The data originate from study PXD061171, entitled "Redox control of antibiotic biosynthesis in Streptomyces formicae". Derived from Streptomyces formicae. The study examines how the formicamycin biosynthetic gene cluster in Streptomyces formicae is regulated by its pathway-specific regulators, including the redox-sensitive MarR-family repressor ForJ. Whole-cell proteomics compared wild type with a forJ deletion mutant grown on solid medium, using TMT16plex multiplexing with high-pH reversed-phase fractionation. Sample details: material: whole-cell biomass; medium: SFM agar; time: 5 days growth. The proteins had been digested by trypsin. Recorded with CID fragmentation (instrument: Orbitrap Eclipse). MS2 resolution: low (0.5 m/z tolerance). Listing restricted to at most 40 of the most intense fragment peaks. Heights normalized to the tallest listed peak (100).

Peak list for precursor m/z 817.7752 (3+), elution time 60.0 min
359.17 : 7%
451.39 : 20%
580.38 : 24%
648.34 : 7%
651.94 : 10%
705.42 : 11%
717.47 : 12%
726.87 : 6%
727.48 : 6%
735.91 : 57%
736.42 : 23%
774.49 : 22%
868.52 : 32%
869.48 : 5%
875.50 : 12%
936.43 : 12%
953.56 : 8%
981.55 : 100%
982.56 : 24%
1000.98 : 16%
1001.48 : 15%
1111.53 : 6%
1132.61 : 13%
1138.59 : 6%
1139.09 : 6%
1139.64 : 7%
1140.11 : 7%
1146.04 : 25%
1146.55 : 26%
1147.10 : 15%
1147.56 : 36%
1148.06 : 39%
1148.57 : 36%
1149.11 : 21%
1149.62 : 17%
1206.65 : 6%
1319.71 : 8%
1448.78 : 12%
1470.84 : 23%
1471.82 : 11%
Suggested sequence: [TMTpro]-NQTGYIPAGIEQTGHEK[TMTpro] - 99%
PTMs: a TMTpro tag on the N-terminus and a TMTpro tag on K17
Elemental formula: C95[13C]14H173N25[15N]4O34
Matched intensity: 55%
Cleavages seen: 12 of 16
Neutral mass: 2450.304 Da
Peak labels:
| m/z | ion |
|---|---|
| 359.17 | y3^2+ |
| 451.39 | y1 |
| 580.38 | y2 |
| 648.34 | b3 |
| 651.94 | y9^2+ |
| 705.42 | b4 |
| 717.47 | y3 |
| 726.87 | y11-H2O^2+ |
| 735.91 | y11^2+ |
| 774.49 | y4 |
| 875.50 | y5 |
| 936.43 | b15^2+ |
| 981.55 | b6 |
| 982.56 | b6 iso1 |
| 1000.98 | b16^2+ |
| 1132.61 | y7 |
| 1206.65 | b9 |
| 1319.71 | b10 |
| 1448.78 | b11 |
| 1470.84 | y11 |
| 1471.82 | y11 iso1 |